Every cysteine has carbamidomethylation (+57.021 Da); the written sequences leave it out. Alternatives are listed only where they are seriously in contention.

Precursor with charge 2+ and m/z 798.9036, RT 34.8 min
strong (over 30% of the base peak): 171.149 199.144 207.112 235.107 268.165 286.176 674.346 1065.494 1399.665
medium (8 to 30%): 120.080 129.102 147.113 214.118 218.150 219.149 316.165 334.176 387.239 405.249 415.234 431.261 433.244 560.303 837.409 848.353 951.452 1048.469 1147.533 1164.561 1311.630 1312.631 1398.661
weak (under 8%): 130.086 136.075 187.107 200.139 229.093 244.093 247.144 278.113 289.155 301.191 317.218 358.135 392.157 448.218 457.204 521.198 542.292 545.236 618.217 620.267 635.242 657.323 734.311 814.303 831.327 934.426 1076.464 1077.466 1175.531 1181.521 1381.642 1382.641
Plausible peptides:
* VVSFVNNYNENVAK (very high)
Modified residues: none | Chemical formula: C71H109N19O23 | Calculated monoisotopic mass: 1595.7944 Da | Precursor mass error: -1.1 ppm | Share of listed intensity explained: 91% | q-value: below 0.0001 | Observed mass: 1595.793 Da | Order not fixed by the main ion series: none
Peaks accounted for: 120.080 is imm F | 129.102 is y1-H2O+ | 130.086 is y1-NH3+ | 136.075 is imm Y | 147.113 is y1+ | 171.149 is a2+ | 187.107 is int VS | 199.144 is b2+ | 200.139 is y2-H2O+ | 207.112 is int SF-CO | 214.118 is int VN | 218.150 is y2+ | 219.149 is int FV-CO | 229.093 is int NN | 235.107 is int SF | 244.093 is int NE | 247.144 is int FV | 268.165 is b3-H2O+ | 278.113 is int NY | 286.176 is b3+ | 316.165 is int VSF-H2O | 317.218 is y3+ | 334.176 is int VSF | 358.135 is int NEN | 392.157 is int NNY | 405.249 is a4+ | 415.234 is b4-H2O+ | 431.261 is y4+ | 433.244 is b4+ | 448.218 is int SFVN | 457.204 is int NENV | 521.198 is int NYNE | 542.292 is y5-H2O+ | 560.303 is y5+ | 657.323 is y6-NH3+ | 674.346 is y6+ | 837.409 is y7+ | 934.426 is y8-NH3+ | 951.452 is y8+ | 1048.469 is y9-NH3+ | 1065.494 is y9+ | 1147.533 is y10-NH3+ | 1164.561 is y10+ | 1311.630 is y11+ | 1312.631 is y11+ isotope | 1381.642 is y12-NH3+ | 1382.641 is y12-NH3+ isotope | 1398.661 is y12+ | 1399.665 is y12+ isotope

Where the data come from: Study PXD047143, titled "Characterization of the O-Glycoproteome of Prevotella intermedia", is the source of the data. The sample was sourced from Prevotella intermedia ATCC 25611 = DSM 20706. For digestion, trypsin was used. The instrument in this experiment was Orbitrap Fusion Lumos.